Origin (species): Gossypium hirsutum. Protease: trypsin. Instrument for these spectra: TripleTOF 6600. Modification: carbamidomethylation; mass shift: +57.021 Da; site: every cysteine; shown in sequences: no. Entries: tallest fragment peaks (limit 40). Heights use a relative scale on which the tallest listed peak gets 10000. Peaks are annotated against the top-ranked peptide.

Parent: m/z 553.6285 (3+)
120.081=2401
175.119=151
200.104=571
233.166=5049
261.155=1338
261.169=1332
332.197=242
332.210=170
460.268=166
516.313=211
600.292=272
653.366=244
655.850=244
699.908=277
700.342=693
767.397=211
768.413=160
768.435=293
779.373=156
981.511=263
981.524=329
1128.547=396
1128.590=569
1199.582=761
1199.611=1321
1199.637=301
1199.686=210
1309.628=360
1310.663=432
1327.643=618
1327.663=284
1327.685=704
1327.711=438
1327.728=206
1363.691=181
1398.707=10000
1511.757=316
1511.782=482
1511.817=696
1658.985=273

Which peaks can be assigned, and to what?
y1+ = 175.119, y4+ = 516.313, y5+ = 653.366, y6+ = 768.413, y8+ = 981.511, y9+ = 1128.590, y10+ = 1199.611, y11+ = 1327.685, y12+ = 1398.707, y13+ = 1511.782, b2+ = 261.155, b3+ = 332.197, y11-NH3+ = 1310.663, a2+ = 233.166, AQ internal = 200.104, immonium F = 120.081

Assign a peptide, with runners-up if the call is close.
FLAQAFNVDHDIIR 99%

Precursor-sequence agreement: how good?
The deviation from the calculated m/z of 553.6265 is +3.6 ppm.

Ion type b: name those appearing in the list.
b2 and b3.